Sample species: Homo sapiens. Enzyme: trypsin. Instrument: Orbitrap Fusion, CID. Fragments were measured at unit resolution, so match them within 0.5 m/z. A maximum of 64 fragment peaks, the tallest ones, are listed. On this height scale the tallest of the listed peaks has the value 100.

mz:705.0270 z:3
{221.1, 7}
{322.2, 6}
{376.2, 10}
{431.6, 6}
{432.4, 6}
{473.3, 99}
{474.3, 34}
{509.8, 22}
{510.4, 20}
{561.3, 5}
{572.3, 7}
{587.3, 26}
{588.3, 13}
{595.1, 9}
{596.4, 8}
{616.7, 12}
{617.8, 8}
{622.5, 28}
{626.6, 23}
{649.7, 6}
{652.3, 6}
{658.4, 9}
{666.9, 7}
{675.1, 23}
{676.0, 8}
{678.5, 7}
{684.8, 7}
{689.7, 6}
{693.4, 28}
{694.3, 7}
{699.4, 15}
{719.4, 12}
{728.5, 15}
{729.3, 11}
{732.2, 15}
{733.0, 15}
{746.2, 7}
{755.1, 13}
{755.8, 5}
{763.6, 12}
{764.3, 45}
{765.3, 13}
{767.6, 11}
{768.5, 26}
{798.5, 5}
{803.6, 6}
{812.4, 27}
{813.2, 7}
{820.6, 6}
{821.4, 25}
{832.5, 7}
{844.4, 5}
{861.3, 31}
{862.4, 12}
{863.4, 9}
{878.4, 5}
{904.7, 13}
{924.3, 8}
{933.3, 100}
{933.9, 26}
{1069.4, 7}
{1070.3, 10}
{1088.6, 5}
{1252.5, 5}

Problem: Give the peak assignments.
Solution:
| m/z | ion |
|---|---|
| 221.1 | a2 |
| 376.2 | y1 |
| 509.8 | y6^2 |
| 561.3 | b6-18 |
| 595.1 | y8^2 |
| 622.5 | y15^3 |
| 626.6 | b12^2 |
| 652.3 | y3 |
| 675.1 | y9^2 or b13^2 |
| 732.2 | y10^2 |
| 832.5 | y12^2 |
| 861.3 | y13^2 |
| 904.7 | y14^2 |
| 933.3 | y15^2 |

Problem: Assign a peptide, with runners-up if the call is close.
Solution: TFGSGEADC(cam)GLRPLFEK(tmt) (confident)

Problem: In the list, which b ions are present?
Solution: b12.

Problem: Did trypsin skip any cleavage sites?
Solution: No site was missed.

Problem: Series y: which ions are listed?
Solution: y1, y3, y6, y8, y10, y12, y13, y14 and y15.